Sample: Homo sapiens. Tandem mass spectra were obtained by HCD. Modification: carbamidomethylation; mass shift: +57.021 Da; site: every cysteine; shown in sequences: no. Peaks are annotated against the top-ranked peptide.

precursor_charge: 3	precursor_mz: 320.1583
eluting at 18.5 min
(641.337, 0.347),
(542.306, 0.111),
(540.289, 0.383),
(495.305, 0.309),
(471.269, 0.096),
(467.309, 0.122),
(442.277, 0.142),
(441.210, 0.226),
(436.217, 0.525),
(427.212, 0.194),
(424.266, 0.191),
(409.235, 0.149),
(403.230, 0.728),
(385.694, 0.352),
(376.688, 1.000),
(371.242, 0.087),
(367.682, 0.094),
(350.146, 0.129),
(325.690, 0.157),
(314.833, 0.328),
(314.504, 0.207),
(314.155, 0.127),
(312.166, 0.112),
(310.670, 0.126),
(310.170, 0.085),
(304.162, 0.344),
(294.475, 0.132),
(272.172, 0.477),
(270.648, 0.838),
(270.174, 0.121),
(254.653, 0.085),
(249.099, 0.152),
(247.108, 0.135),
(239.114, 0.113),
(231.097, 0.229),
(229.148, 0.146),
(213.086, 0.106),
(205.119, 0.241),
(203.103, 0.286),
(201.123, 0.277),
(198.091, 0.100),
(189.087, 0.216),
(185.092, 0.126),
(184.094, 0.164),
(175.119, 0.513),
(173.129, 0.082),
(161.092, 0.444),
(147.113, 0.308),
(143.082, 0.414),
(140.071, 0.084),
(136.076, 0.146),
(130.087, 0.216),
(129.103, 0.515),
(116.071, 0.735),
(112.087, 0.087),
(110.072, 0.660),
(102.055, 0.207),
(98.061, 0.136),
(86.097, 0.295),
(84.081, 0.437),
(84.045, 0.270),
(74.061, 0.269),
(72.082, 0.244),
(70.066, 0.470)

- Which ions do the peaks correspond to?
  y1 +R = 175.12; y2 +E = 304.16; y3 +V = 403.23; y4 +H = 540.29; y4^2+ = 270.65; y5 +T = 641.34; y6^2+ +E = 385.69; y7^2+ +T = 436.22; b2 +ST = 189.09; y5-H2O^2+ = 312.17; y6-H2O^2+ = 376.69; y7-H2O^2+ = 427.21; a2 = 161.09; precursor-H2O^3+ = 314.16; int. TE-CO = 203.10; int. TE-H2O = 213.09; int. TE = 231.10; int. TH = 239.11; V immonium = 72.08; T immonium = 74.06; E-H2O immonium = 84.05; E immonium = 102.06; H immonium = 110.07; R-NH3 immonium = 112.09

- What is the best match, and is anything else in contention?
  1. STETHVER, probability 0.99